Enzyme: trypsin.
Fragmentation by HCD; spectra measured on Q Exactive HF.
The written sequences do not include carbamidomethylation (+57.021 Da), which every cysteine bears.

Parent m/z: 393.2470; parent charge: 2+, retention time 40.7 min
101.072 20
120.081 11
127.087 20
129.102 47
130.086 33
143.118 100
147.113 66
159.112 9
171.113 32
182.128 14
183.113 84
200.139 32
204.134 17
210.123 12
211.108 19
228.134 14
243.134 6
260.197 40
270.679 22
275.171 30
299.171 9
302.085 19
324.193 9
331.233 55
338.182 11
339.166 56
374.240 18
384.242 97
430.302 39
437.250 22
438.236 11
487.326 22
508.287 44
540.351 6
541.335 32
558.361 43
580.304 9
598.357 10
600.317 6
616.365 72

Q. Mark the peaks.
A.
147.113,y1
260.197,y2
331.233,y3
430.302,y4
558.361,y5
228.134,b2
129.102,y1-18
130.086,y1-17
541.335,y5-17
210.123,b2-18
211.108,b2-17
338.182,b3-18
339.166,b3-17
437.250,b4-18
438.236,b4-17
508.287,b5-18
101.072,a1
200.139,a2
384.242,parent-18^2+
143.118,internal-VA-28
171.113,internal-VA
299.171,internal-QVA

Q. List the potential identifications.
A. QVQVALK
Conf.: high
Competing matches: none found